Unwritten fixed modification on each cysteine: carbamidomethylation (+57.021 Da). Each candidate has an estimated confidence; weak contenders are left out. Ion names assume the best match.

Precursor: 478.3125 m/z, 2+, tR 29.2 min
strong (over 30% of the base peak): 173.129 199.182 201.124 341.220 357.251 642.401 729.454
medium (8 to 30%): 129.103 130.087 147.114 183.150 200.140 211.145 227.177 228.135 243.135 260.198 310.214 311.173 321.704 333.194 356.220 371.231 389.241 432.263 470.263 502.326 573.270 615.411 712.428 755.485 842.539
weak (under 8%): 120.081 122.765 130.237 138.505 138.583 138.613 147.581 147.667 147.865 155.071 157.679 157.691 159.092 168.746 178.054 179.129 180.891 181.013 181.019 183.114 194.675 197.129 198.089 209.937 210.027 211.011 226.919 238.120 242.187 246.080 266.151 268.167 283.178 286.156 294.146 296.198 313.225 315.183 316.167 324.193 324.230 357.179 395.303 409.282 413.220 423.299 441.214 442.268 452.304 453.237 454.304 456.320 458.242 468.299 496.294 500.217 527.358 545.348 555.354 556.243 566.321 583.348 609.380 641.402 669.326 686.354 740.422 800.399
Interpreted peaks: 147.11 (y1); 260.20 (y2); 389.24 (y3); 502.33 (y4); 615.41 (y5); 729.45 (y6); 842.54 (y7); 227.18 (b2); 341.22 (b3); 454.30 (b4); 129.10 (y1-H2O); 130.09 (y1-NH3); 242.19 (y2-H2O); 371.23 (y3-H2O); 712.43 (y6-NH3); 324.19 (b3-NH3); 199.18 (a2); 313.23 (a3); 356.22 (internal-LLE); 470.26 (internal-NLLE)
Hits: {"LINLLELK": 0.99}
Chemical formula: C45H82N10O12
Error: -1.0 ppm
Bond coverage: 7 of 7
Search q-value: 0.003
Order not shown by the fragments: none

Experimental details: The origin of the sample is Candidatus Kuenenia stuttgartensis. Recorded for this sample: run type: fraction series; strain: CSTR1; material: cell extract; extract: size exclusion fraction F4 (0.5 mL); fraction: F4. Proteins were cut into peptides with trypsin. Mass spectrometer: Orbitrap Fusion. Fragmentation method: HCD.